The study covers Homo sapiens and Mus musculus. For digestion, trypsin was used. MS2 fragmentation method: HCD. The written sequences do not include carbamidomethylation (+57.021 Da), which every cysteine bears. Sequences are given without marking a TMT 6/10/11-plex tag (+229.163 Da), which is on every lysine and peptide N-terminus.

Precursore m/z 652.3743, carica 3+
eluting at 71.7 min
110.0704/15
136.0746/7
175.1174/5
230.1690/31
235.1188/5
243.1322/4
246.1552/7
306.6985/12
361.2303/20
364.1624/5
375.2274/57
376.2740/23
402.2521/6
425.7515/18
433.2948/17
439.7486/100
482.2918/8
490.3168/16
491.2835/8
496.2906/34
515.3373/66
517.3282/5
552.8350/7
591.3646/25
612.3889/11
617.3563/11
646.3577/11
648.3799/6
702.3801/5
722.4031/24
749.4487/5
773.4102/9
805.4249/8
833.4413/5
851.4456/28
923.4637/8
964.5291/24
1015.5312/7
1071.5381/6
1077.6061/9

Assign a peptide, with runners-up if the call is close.
ATLPHEILEMTNK
Probability: 99%

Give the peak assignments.
ion	m/z
immonium H	110.0704
whole tag	230.1690
int. PH	235.1188
int. EI	243.1322
int. PHE	364.1624
b5^2	375.2274
y1	376.2740
b2	402.2521
b6^2	439.7486
y2	490.3168
b7^2	496.2906
b3	515.3373
b8^2	552.8350
y3	591.3646
b4	612.3889
b9^2	617.3563
y4	722.4031
b5	749.4487
y5-H2O	833.4413
y5	851.4456
y6	964.5291
y7	1077.6061

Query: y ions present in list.
y1, y2, y3, y4, y5, y6 and y7.

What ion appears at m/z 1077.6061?
The ion at m/z 1077.6061 is y7, corresponding to the last 7 residues (ILEMTNK), charge 1+.

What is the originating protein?
Eukaryotic initiation factor 4A-III (EIF4A3, P38919, Homo sapiens), residues 219 to 231; it is shared, with other genes numbering 3.

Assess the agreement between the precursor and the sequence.
The computed m/z is 652.3727; the error is therefore +2.4 ppm.